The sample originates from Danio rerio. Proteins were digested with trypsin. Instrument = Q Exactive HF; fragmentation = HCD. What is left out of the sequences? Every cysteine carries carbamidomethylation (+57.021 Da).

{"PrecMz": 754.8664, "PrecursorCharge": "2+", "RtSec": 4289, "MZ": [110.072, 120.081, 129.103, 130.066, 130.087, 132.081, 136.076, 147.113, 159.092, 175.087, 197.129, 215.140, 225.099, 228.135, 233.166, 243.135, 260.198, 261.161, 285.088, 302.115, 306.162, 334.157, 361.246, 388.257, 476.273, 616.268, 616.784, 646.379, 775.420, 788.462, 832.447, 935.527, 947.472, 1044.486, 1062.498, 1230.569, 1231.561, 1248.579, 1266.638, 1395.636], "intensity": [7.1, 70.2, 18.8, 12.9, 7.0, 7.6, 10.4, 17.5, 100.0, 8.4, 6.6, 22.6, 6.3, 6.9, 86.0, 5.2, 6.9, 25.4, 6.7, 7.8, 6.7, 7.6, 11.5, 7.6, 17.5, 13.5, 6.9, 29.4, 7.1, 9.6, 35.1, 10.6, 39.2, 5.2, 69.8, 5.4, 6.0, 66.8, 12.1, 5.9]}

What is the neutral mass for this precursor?
Computed: 1507.718 Da. Method: (m/z − 1.00728) × 2.

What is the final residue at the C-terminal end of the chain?
Lysine, i.e. K.

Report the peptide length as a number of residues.
13 residues.

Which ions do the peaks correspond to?
147.11 [y1], 260.20 [y2], 361.25 [y3], 476.27 [y4], 646.38 [y6], 775.42 [y7], 832.45 [y8], 947.47 [y9], 1062.50 [y10], 1248.58 [y11], 1395.64 [y12], 261.16 [b2], 129.10 [y1-H2O], 130.09 [y1-NH3], 1044.49 [y10-H2O], 1230.57 [y11-H2O], 1231.56 [y11-NH3], 233.17 [a2], 197.13 [internal-TL-H2O], 215.14 [internal-TL], 302.12 [internal-WD], 306.16 [internal-FW-CO], 334.16 [internal-FW], 120.08 [imm F], 159.09 [imm W]

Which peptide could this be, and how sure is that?
LFWDDGEGIDTLK, near certain

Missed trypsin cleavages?
There are none.

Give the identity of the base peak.
The m/z 159.092 peak is imm W, meaning the immonium ion of tryptophan.

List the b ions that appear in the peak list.
b2.

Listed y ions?
y1, y2, y3, y4, y6, y7, y8, y9, y10, y11 and y12.